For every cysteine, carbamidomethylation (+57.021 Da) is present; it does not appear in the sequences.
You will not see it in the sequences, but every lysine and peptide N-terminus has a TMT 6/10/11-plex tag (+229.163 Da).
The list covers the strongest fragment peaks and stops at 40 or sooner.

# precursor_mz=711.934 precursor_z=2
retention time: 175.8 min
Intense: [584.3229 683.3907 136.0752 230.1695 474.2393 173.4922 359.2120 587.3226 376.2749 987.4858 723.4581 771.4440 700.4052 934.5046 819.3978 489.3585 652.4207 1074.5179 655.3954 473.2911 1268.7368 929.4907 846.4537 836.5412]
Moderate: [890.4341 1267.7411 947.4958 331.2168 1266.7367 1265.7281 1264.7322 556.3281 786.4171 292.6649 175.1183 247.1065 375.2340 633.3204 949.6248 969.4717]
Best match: EDLIAYLK
Confidence: 99%
Modified residues: only the fixed ones | Theoretical neutral mass: 1421.8536 Da | Share of listed intensity explained: 50% | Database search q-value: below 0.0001 | Measured neutral mass: 1421.853 Da | Residues whose order the peaks leave open: none
Fragment assignments:
376.2749,y1+
489.3585,y2+
652.4207,y3+
723.4581,y4+
836.5412,y5+
949.6248,y6+
359.2120,b1+
474.2393,b2+
587.3226,b3+
700.4052,b4+
771.4440,b5+
934.5046,b6+
331.2168,a1+
136.0752,Y immonium
230.1695,cleaved tag

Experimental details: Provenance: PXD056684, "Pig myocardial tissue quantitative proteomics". Sample origin: Sus scrofa domesticus. Experimental condition: strain: Large White; material: myocardial tissue. Proteolytic enzyme: trypsin. These are HCD spectra acquired on Orbitrap Fusion.